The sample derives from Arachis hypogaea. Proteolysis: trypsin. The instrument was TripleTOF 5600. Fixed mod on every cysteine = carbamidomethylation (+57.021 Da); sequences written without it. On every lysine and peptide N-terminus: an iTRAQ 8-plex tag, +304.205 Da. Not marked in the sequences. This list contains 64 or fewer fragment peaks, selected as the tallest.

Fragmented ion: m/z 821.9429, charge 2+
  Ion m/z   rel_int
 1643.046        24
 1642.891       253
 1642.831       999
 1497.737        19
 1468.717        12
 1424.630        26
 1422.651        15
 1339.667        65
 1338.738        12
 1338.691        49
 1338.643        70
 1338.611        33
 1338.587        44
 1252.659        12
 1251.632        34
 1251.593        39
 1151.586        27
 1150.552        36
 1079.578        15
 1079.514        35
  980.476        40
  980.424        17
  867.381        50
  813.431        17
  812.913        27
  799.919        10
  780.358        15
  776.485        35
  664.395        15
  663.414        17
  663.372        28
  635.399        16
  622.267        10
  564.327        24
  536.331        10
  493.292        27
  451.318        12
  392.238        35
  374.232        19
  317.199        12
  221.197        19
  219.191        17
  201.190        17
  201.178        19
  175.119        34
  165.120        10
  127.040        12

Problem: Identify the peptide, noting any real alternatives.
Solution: STAVISASSGSSER
Posterior probability: 0.99

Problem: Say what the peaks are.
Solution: [(175.12, "y1"), (392.24, "b1"), (493.29, "b2"), (536.33, "a3"), (564.33, "b3"), (622.27, "y6"), (776.49, "b5"), (780.36, "y8"), (812.91, "p-H2O++"), (813.43, "p-NH3++"), (867.38, "y9"), (980.48, "y10"), (1079.51, "y11"), (1150.55, "y12"), (1251.63, "y13"), (1252.66, "b11"), (1468.72, "b13")]

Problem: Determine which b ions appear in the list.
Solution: b1, b2, b3, b5, b11 and b13.

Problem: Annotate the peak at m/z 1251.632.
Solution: Peak m/z 1251.632 -> y13: the last 13 residues (TAVISASSGSSER), charge 1+.

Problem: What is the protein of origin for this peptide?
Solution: Uncharacterized protein (Ahy_B04g070281, A0A444ZG16), residues 130 to 143; it is shared, with other genes numbering 1.

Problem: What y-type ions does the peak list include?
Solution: y1, y6, y8, y9, y10, y11, y12 and y13.